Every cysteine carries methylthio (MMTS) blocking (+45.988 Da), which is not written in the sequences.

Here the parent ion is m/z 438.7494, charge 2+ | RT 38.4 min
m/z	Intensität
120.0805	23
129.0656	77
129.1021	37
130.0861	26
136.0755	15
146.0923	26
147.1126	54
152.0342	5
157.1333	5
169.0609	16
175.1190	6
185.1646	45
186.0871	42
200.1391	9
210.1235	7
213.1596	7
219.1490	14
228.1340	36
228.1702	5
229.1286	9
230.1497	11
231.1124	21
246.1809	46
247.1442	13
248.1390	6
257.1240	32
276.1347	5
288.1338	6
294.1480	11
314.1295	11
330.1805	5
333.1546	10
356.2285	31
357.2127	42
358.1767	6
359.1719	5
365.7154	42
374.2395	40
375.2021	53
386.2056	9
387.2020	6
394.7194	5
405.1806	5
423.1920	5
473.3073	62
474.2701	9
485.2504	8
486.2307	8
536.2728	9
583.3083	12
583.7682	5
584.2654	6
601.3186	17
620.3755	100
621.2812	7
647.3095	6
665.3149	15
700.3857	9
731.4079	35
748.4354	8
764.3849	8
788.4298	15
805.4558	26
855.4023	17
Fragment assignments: 147.1126 = y(1) +K; 246.1809 = y(2) +V; 374.2395 = y(3) +Q; 473.3073 = y(4) +V; 620.3755 = y(5) +F; 748.4354 = y(6) +Q; 805.4558 = y(7) +G; 129.0656 = b(2) +AG; 257.1240 = b(3) +Q; 129.1021 = y(1)-H2O; 130.0861 = y(1)-NH3; 228.1702 = y(2)-H2O; 356.2285 = y(3)-H2O; 357.2127 = y(3)-NH3; 731.4079 = y(6)-NH3; 788.4298 = y(7)-NH3; 394.7194 = y(7)-NH3++; 485.2504 = b(5)-H2O; 486.2307 = b(5)-NH3; 229.1286 = a(3); 186.0871 = int. GQ; 200.1391 = int. VQ-CO; 219.1490 = int. FV-CO; 228.1340 = int. VQ; 247.1442 = int. FV; 248.1390 = int. QF-CO; 276.1347 = int. QF; 333.1546 = int. GQF; 375.2021 = int. QFV; 474.2701 = int. FVQV; 120.0805 = immonium F
Rank 1: AGQFVQVK (very high, 99%)
PTMs: none | Molecular formula: C40H65N11O11 | Error: -2.6 ppm | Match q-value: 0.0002 | Taxon: Marchantia polymorpha | Observed mass: 875.484 Da | Stretches of unproven order: none

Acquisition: Species: Marchantia polymorpha. Peptides were generated by digestion with trypsin. MS/MS on Orbitrap Exploris 480, fragmentation by HCD.